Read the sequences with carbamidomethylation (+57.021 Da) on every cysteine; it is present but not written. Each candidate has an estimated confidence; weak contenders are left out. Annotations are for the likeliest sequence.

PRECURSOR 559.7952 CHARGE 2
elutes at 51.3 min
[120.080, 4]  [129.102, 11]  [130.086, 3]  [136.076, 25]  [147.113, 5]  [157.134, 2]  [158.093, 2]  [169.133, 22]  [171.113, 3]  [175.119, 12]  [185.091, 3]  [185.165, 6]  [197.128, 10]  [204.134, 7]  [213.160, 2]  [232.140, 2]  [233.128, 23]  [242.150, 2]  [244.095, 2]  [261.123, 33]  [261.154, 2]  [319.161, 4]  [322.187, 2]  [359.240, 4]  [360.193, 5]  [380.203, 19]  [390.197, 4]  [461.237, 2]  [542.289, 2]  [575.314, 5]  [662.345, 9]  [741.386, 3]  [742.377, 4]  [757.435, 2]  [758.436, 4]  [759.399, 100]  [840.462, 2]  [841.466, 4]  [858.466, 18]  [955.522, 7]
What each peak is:
m/z 136.08: immonium Y
m/z 158.09: y1-17
m/z 169.13: PV-28 internal
m/z 175.12: y1
m/z 185.09: PS internal
m/z 197.13: PV internal
m/z 233.13: a2
m/z 261.12: b2
m/z 359.24: y3
m/z 360.19: b3
m/z 380.20: y7^2
m/z 575.31: y5
m/z 662.35: y6
m/z 741.39: y7-18
m/z 742.38: y7-17
m/z 759.40: y7
m/z 840.46: y8-18
m/z 858.47: y8
m/z 955.52: y9
Candidate sequences:
1. YPVPSSEALR	99%
Matched intensity: 80%; Cleavages seen: 7 of 9; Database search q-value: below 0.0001; Source protein: Histidinol-phosphate aminotransferase (hisC, Q1LIA7); Position in protein: 63-72; Taxon: Cupriavidus metallidurans; Observed mass: 1117.576 Da

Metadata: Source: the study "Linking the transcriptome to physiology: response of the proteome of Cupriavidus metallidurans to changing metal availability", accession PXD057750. This sample is of Cupriavidus metallidurans CH34 origin. Experimental condition: medium: Tris-buffered mineral salt medium with sodium gluconate. Proteolysis: trypsin. The measurements used Orbitrap Exploris 480 as the mass spectrometer and HCD for fragmentation.